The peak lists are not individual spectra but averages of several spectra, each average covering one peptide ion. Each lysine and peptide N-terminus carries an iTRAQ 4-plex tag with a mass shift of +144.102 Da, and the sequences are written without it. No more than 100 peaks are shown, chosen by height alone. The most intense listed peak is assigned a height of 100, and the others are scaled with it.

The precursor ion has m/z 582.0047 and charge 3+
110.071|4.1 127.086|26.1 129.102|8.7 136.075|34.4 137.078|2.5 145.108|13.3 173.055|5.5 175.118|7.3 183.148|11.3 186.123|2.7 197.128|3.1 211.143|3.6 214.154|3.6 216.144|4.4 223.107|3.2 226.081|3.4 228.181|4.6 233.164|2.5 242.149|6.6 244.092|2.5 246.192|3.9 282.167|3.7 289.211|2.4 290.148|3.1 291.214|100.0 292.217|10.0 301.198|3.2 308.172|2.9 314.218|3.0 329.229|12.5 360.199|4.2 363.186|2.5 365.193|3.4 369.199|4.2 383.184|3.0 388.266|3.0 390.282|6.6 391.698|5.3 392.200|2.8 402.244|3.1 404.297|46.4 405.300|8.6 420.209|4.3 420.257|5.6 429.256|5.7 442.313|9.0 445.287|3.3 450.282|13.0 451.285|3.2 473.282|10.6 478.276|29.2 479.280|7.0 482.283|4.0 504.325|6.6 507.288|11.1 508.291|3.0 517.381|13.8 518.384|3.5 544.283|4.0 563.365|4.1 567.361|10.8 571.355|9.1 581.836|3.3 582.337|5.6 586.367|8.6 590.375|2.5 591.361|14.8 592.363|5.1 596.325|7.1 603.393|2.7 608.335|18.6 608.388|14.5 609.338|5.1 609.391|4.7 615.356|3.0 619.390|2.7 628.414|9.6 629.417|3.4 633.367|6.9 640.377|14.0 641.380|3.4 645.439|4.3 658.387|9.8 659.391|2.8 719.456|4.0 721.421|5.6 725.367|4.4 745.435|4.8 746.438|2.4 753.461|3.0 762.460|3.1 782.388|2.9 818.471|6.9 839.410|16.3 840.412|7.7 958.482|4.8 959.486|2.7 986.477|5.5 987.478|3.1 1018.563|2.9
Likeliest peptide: HSLNEGGFLQIIK
Reliability: 99%
Close rivals: none close
Modified residues: only the fixed ones | Monoisotopic mass: 1742.9923 Da | Explained intensity: 39% | Residues the ladder does not order: none
Annotated peaks: 291.21 -> y1; 404.30 -> y2; 517.38 -> y3; 645.44 -> y4; 282.17 -> b1; 369.20 -> b2; 482.28 -> b3; 596.33 -> b4; 725.37 -> b5; 363.19 -> b5++; 782.39 -> b6; 391.70 -> b6++; 839.41 -> b7; 420.21 -> b7++; 986.48 -> b8; 628.41 -> y4-NH3; 383.18 -> b6-NH3++; 958.48 -> a8; 226.08 -> int(EGG-H2O); 244.09 -> int(EGG); 110.07 -> immonium H; 145.11 -> whole tag; 292.22 -> y1 13C; 392.20 -> b6++ 13C; 405.30 -> y2 13C; 518.38 -> y3 13C; 629.42 -> y4-NH3 13C; 840.41 -> b7 13C; 959.49 -> a8 13C; 987.48 -> b8 13C

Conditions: This one is from Plasmodium falciparum. Tandem mass spectra were obtained by HCD.